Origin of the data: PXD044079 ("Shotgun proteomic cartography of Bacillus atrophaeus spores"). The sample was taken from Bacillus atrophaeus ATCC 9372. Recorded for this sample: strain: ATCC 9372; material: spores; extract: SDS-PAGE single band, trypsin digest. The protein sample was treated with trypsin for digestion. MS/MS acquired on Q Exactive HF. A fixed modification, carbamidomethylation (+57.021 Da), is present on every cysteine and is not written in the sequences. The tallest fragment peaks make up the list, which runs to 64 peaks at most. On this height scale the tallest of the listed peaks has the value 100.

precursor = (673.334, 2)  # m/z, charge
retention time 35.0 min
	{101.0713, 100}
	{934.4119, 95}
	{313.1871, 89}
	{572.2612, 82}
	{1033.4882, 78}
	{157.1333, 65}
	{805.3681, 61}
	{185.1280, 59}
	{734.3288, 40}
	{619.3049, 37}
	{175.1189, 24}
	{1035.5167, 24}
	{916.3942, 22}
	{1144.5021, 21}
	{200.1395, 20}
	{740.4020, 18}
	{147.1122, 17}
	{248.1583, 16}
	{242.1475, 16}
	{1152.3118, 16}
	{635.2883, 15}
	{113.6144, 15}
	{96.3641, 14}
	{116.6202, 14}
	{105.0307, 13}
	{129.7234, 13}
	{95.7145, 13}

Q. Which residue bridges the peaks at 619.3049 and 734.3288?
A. Gap: 115.0239 | Match: aspartate (D) | Residue mass: 115.0269

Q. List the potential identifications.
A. ALQVEADNEQTK (prob. 99%)

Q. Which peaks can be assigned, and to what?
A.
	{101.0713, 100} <imm. Q>
	{934.4119, 95} <y8>
	{313.1871, 89} <b3>
	{572.2612, 82} <y10-18^2>
	{1033.4882, 78} <y9>
	{157.1333, 65} <a2>
	{805.3681, 61} <y7>
	{185.1280, 59} <b2>
	{734.3288, 40} <y6>
	{619.3049, 37} <y5>
	{175.1189, 24} <?>
	{1035.5167, 24} <?>
	{916.3942, 22} <y8-18>
	{1144.5021, 21} <y10-17>
	{200.1395, 20} <?>
	{740.4020, 18} <?>
	{147.1122, 17} <y1>
	{248.1583, 16} <y2>
	{242.1475, 16} <int(LQ)>
	{1152.3118, 16} <?>
	{635.2883, 15} <?>
	{113.6144, 15} <?>
	{96.3641, 14} <?>
	{116.6202, 14} <?>
	{105.0307, 13} <?>
	{129.7234, 13} <?>
	{95.7145, 13} <?>

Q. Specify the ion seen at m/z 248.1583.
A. m/z 248.1583 = y2; the last 2 residues (TK), charge 1+.

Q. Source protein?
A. Protein GrpE (grpE, A0ABM5LZ98), residues 99 to 110.

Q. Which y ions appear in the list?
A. y1, y2, y5, y6, y7, y8 and y9.